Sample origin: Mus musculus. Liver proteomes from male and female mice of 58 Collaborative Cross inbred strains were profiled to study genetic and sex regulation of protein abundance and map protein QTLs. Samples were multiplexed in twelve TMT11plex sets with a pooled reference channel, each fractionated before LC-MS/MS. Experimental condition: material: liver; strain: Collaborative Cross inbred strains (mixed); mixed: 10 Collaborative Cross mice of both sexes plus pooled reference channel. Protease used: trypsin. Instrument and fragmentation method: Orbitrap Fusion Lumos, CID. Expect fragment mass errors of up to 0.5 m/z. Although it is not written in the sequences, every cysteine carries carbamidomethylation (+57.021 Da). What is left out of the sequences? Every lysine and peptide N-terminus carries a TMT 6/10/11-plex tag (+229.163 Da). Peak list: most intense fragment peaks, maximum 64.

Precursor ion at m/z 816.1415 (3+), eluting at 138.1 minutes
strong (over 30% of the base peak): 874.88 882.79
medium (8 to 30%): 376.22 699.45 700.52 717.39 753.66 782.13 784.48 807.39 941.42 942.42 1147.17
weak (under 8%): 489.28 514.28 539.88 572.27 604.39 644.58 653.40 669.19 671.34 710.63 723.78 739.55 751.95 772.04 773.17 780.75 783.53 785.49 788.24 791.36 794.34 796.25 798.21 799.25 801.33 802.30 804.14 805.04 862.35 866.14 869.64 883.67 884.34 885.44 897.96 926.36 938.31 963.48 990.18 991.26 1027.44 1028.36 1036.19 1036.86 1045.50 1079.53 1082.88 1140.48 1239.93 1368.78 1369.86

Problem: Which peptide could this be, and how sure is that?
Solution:
1. NLDVIQDLVEHGANPLLK [confident, 99%]

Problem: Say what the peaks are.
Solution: 376.22 is y1; 489.28 is y2; 572.27 is b3; 604.39 is y9++; 671.34 is b4; 699.45 is y4; 700.52 is y4 M+1; 710.63 is y11++; 753.66 is b11++; 782.13 is b12++; 784.48 is b5; 785.49 is b5 M+1; 874.88 is b14++; 941.42 is y7; 1027.44 is b7; 1036.19 is b17++; 1140.48 is b8; 1368.78 is b10

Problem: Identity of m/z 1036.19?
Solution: m/z 1036.19 is labelled b17++, which refers to the first 17 residues (NLDVIQDLVEHGANPLL), charge 2+.